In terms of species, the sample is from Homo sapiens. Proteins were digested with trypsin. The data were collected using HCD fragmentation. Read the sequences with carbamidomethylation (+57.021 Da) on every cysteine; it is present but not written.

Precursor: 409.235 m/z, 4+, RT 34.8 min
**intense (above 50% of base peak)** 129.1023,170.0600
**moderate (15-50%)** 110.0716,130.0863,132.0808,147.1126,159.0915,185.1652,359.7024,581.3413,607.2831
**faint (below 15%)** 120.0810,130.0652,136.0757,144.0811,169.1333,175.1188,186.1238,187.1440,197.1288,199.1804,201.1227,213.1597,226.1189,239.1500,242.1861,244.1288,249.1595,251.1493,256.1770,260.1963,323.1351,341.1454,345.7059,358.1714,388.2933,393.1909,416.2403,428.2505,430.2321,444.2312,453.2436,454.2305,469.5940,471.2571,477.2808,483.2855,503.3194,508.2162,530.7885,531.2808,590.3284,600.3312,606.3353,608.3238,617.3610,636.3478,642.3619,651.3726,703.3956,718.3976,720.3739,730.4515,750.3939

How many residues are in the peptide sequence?
Number of residues: 13.

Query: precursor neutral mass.
1632.911 Da, i.e. (m/z − 1.00728) × 4.

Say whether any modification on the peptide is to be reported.
Negative.

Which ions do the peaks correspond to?
y1 +K at 147.1126 | y2 +I at 260.1963 | y3 +K at 388.2933 | y4 +D at 503.3194 | y5 +N at 617.3610 | y6 +L at 730.4515 | y12(3+) at 483.2855 | y1-H2O at 129.1023 | y1-NH3 at 130.0863 | y2-H2O at 242.1861 | y5-NH3 at 600.3312 | b6-NH3 at 750.3939 | b7-NH3(2+) at 444.2312 | internal-NDK at 358.1714 | internal-LNDK at 471.2571 | immonium H at 110.0716 | immonium W at 159.0915

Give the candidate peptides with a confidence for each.
WVRPVEHLNDKIK, 0.99

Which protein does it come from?
Neuronal acetylcholine receptor subunit alpha-5 (CHRNA5, P30532), residues 61 to 73.

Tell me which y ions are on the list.
y1, y2, y3, y4, y5, y6 and y12.